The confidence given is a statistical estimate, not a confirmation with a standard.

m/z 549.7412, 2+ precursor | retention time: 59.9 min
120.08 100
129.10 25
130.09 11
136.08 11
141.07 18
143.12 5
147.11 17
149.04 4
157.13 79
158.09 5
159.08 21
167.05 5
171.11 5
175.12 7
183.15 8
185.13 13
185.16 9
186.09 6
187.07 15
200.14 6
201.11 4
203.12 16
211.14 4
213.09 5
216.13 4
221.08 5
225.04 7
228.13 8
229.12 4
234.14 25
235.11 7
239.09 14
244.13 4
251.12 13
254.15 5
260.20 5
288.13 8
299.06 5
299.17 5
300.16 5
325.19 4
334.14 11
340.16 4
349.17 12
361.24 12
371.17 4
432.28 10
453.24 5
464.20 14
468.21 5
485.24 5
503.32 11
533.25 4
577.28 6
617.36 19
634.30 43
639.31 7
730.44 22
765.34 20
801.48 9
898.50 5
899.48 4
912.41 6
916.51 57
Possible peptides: {"ADFMGLDDSK": "high"}
PTMs: none; Chemical formula: C46H71N11O18S; Calculated monoisotopic mass: 1097.4699 Da; Mass error: -1.9 ppm; Backbone bonds with an ion: 8 of 9; Stretches of unproven order: A1-D2
Annotation:
- Imm-F, 120.08
- y1-H2O, 129.10
- y1-NH3, 130.09
- y1, 147.11
- a2, 159.08
- b2, 187.07
- y2-H2O, 216.13
- y2, 234.14
- b3, 334.14
- y3, 349.17
- y4, 464.20
- y5, 577.28
- y6, 634.30
- y7, 765.34
- y8, 912.41

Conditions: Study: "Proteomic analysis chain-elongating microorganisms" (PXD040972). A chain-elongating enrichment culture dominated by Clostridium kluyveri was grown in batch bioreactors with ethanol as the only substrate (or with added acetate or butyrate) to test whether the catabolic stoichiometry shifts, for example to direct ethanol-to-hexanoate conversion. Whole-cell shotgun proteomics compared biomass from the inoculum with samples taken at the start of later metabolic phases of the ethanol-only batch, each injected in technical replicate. Sample conditions: organism: Clostridium kluyveri-dominated enrichment culture; material: cell pellet; medium: mineral medium. The digest was prepared with trypsin. The instrument in this experiment was Q Exactive; ions were fragmented by HCD.